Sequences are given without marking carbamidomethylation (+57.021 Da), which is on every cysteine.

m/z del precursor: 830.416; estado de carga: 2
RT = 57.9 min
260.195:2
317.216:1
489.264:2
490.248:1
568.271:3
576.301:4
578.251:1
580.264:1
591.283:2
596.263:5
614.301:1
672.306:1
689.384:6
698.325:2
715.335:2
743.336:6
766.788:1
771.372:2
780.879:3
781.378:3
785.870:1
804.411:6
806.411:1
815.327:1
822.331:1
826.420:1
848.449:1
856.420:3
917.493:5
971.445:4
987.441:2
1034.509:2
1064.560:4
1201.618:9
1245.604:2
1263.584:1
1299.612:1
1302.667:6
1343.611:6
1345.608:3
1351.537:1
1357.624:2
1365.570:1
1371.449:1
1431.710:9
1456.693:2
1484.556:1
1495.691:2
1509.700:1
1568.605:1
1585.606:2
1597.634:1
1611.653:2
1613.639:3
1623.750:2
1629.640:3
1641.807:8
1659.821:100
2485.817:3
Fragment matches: 317.22 y3, 489.26 y5, 568.27 a5, 576.30 y6, 578.25 b5-H2O, 596.26 b5, 672.31 b12^2, 689.38 y7, 715.34 a6, 743.34 b6, 780.88 y14^2, 781.38 y14^2 isotope, 804.41 y8, 856.42 b7, 917.49 y9, 971.45 b8, 1064.56 y10, 1201.62 y11, 1302.67 y12, 1343.61 b12, 1431.71 y13, 1456.69 b13, 1495.69 b14-H2O, 1659.82 p
Putative peptide: VEETHFIDLSGDIGK [99%]
Mods: none
Calculated monoisotopic mass: 1658.8152 Da
Share of listed intensity explained: 76%
Bonds covered: 12 of 14
From protein: Complement C4B (Chido/Rodgers blood group) (c4b, A0A674E8Q3)
Measured neutral mass: 1658.817 Da

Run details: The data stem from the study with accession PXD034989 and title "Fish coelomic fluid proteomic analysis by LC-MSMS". Cleavage enzyme: trypsin. MS instrument: timsTOF Pro.